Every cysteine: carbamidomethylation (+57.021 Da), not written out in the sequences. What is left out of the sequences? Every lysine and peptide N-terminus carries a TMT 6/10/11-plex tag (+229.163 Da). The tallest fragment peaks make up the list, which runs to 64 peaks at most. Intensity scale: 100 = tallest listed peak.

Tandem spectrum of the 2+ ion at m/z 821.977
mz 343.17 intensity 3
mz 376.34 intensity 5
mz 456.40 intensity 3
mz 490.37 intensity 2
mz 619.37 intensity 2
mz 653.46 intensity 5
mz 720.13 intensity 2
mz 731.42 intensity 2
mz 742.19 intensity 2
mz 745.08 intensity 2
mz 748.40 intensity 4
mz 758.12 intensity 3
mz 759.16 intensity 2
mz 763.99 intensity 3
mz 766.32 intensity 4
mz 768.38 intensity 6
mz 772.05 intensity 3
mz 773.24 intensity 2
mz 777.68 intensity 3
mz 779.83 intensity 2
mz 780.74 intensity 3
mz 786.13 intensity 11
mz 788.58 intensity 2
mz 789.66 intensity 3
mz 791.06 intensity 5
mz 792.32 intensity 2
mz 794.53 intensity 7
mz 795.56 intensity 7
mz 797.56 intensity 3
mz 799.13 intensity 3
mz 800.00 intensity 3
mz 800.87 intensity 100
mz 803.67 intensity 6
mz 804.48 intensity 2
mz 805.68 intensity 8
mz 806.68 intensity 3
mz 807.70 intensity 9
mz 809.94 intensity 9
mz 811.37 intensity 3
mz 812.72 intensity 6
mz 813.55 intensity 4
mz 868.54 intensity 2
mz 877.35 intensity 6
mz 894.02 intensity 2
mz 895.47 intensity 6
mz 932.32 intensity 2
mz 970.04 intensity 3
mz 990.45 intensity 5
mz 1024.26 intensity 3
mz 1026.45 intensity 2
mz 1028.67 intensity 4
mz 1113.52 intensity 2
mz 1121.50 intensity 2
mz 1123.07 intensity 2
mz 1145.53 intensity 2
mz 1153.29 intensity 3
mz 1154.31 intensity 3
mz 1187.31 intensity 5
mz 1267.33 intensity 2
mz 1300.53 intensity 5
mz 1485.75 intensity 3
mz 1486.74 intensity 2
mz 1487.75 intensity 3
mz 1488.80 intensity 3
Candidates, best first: {"LLYEELYNK": "99%"}
Molecular formula: C72[13C]8H125N13[15N]2O21
Calculated monoisotopic mass: 1641.9384 Da
Bonds covered: 8 of 8
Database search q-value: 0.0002
Measured neutral mass: 1641.939 Da
Peak identities: 376.34 [y1], 490.37 [y2], 653.46 [y3], 766.32 [y4], 895.47 [y5], 1300.53 [y8], 343.17 [b1], 456.40 [b2], 619.37 [b3], 748.40 [b4], 990.45 [b6]

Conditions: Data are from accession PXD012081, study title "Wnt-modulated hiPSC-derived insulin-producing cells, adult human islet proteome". Source organism: Homo sapiens. Sample conditions: run type: fraction series; material: hiPSC-derived pancreatic endocrine cells and adult pancreatic islets (mixed in TMT pool); extract: basic pH reversed-phase peptide fraction. Proteins were digested with trypsin. Fragmentation: CID; instrument: Orbitrap Fusion. Expect fragment mass errors of up to 0.5 m/z.